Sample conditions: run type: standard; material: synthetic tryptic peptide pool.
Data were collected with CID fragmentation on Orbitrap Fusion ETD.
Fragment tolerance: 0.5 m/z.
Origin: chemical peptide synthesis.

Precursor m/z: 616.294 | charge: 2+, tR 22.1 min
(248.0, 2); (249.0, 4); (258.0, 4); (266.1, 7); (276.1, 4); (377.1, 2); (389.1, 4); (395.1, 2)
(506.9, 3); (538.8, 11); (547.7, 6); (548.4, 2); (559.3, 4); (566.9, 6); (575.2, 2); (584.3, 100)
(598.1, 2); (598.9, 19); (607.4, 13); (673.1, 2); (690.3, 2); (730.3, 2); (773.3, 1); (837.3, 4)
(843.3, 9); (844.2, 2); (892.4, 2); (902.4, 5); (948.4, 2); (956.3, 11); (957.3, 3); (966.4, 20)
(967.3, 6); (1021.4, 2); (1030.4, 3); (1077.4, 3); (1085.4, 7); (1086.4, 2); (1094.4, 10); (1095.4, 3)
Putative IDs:
1) HQEM(+15.99)MGLIEK: 80%
2) HQEMM(+15.99)GLIEK: 15%
Precursor neutral mass: 1230.573 Da
Interpreted peaks under the best match:
* 966.4 = y8
* 607.4 = p-H2O^2
* 538.8 = y9-H2O^2
* 956.3 = b8
* 1094.4 = y9
* 843.3 = b7
* 1085.4 = b9
* 266.1 = b2
* 547.7 = y9^2
* 967.3 = y8 13C
* 837.3 = y7
* 389.1 = y3
* 249.0 = b2-NH3
* 276.1 = y2
* 258.0 = y2-H2O
* 559.3 = y5
* 957.3 = b8 13C
* 1095.4 = y9 13C
* 1077.4 = y9-NH3
* 690.3 = y6
* 1086.4 = b9 13C
* 673.1 = b5
* 948.4 = y8-H2O
* 730.3 = b6
* 395.1 = b3
* 844.2 = b7 13C
* 248.0 = b2-H2O